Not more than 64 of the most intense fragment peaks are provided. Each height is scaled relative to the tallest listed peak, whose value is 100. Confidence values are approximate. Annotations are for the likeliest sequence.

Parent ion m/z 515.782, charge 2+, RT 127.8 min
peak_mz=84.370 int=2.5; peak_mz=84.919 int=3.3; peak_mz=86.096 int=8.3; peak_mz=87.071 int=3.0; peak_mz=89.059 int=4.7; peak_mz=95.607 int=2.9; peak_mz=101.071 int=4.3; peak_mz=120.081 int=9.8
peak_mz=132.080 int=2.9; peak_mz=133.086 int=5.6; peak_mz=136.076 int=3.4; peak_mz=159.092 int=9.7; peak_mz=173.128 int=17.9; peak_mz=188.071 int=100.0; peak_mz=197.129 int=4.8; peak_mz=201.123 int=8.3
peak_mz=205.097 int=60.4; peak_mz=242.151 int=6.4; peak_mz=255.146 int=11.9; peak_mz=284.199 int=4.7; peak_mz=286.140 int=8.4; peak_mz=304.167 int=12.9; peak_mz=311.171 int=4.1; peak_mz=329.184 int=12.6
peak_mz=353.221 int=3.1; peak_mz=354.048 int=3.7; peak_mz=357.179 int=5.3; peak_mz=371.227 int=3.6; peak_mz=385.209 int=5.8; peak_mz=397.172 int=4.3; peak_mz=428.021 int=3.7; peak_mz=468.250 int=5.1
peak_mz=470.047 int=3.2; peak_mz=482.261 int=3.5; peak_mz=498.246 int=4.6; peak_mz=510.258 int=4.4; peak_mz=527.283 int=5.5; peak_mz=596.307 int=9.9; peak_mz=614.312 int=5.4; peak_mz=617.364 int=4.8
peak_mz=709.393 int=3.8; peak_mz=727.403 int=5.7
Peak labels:
205.10: y1 +W
304.17: y2 +V
201.12: b2 +SI
329.18: b3 +Q
614.31: b6 +LDG
727.40: b7 +L
311.17: b3-H2O
596.31: b6-H2O
709.39: b7-H2O
173.13: a2
286.14: int. LDG
357.18: int. QLD
385.21: int. DGLV
86.10: L/I immonium
101.07: Q immonium
159.09: W immonium
Peptide: SIQLDGLVW
Match confidence: 0.99
Mods: none; Theoretical neutral mass: 1029.5495 Da; Bonds covered: 5 of 8; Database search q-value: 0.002; Species: Homo sapiens; Neutral mass: 1029.549 Da; Termini: one end was not made by the enzyme; Residues whose order the peaks leave open: S1-I2, L4-G6

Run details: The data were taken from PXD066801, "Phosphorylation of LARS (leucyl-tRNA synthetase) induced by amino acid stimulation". Source organism: Homo sapiens. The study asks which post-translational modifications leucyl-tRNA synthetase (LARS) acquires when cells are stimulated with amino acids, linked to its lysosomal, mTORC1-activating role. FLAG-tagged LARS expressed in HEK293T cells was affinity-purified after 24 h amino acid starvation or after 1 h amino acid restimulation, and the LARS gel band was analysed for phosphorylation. Conditions of this sample: strain: HEK293T; material: cells; genotype: overexpression of FLAG-tagged LARS; extract: anti-FLAG affinity purification, in-gel digest of LARS band. Protease for the digest: trypsin. Recorded on Orbitrap Eclipse.